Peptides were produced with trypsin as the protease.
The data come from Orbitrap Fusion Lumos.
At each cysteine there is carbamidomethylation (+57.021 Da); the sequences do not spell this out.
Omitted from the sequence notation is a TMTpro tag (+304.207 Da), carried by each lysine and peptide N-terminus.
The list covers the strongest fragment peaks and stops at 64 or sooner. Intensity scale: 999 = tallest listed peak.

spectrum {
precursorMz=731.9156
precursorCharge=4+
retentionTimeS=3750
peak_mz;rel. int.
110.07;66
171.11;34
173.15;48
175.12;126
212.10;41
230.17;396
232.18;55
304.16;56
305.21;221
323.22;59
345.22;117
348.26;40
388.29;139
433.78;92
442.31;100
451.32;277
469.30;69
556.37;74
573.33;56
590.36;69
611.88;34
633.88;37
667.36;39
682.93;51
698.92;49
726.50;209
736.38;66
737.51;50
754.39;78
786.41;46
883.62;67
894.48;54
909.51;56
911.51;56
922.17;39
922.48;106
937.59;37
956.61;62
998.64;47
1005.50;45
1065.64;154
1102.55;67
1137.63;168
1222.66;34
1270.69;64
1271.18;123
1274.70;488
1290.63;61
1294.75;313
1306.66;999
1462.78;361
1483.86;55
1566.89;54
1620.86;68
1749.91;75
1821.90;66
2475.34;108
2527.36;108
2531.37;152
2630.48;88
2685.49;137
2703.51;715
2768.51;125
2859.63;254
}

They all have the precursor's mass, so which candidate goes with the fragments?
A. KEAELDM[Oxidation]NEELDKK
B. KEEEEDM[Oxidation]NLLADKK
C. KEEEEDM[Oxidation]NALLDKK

Option A: KEAELDM[Oxidation]NEELDKK. In terms of matched b and y ions, the counts are 12 for A, 6 for B and 7 for C.

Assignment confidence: almost certain, 99%
Annotation:
1294.75: b6
451.32: y1
305.21: tag ion
442.31: y2^2
433.78: b2^2
1749.91: b10-CH4SO
556.37: y4^2
590.36: b5^2
469.30: b3^2
1620.86: b9-CH4SO
883.62: y2
1483.86: y7
1566.89: y8-CH4SO
737.51: b1
998.64: y3
937.59: b3
611.88: y5-H2O^2